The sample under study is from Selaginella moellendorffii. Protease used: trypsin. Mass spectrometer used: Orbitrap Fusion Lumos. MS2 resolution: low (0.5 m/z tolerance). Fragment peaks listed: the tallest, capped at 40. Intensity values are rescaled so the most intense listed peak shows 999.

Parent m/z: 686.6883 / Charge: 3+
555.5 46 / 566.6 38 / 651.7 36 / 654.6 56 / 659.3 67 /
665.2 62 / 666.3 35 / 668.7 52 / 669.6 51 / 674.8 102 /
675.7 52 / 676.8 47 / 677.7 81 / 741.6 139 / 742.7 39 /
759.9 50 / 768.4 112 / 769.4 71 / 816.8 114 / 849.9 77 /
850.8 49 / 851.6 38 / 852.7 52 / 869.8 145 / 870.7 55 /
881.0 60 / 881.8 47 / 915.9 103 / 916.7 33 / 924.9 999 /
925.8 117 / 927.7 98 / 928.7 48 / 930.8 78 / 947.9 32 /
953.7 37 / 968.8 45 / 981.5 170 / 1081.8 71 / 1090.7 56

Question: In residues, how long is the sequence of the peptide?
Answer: The peptide is 19 residues long.

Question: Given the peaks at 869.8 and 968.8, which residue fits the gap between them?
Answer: The gap equals 99.0 and corresponds to valine (V), which has a residue mass of 99.1.

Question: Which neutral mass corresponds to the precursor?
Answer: That works out to 2057.043 Da: (m/z − 1.00728) × 3.

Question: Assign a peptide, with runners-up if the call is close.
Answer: PLSENTVADYVQSVSHLAK (99%)

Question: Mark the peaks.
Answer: [(555.5, "y5"), (654.6, "y6"), (741.6, "y7"), (869.8, "y8"), (968.8, "y9"), (566.6, "y10++"), (816.8, "y15++"), (924.9, "y17++"), (981.5, "y18++"), (927.7, "b9"), (1090.7, "b10"), (852.7, "y8-NH3"), (742.7, "y7 isotope"), (870.7, "y8 isotope"), (928.7, "b9 isotope")]

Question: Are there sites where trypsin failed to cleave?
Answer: Zero missed sites.